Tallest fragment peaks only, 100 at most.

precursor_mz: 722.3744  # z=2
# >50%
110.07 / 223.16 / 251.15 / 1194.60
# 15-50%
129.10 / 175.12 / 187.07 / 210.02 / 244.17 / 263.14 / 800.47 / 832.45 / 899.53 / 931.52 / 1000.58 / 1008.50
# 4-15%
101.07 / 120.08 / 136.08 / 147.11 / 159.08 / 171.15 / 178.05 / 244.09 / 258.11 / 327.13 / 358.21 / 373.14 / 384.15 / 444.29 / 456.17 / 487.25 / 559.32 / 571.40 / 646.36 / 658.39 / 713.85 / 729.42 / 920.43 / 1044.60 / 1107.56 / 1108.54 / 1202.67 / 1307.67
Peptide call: ADADATVAALQAAGAK
Certainty: firm, 99%
Runners-up: none in contention
Molecular formula: C60H102N18O23 | Explained intensity: 24% | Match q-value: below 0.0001 | Protein: Probable short-chain dehydrogenase (PA2918, Q9HZS9) | Location: 47-62 | Taxon: Pseudomonas aeruginosa | Neutral mass: 1442.734 Da
What each peak is:
147.11  y1
658.39  y7
729.42  y8
800.47  y9
899.53  y10
1000.58  y11
187.07  b2
258.11  b3
373.14  b4
129.10  y1-H2O
159.08  a2
101.07  imm Q

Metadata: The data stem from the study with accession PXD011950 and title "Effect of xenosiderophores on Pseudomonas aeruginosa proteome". Material from Pseudomonas aeruginosa PAO1 was analysed. Conditions of this sample: strain: PAO1; material: cell lysate; medium: iron-starvation medium. Cleaved with trypsin. These spectra were measured on Q Exactive.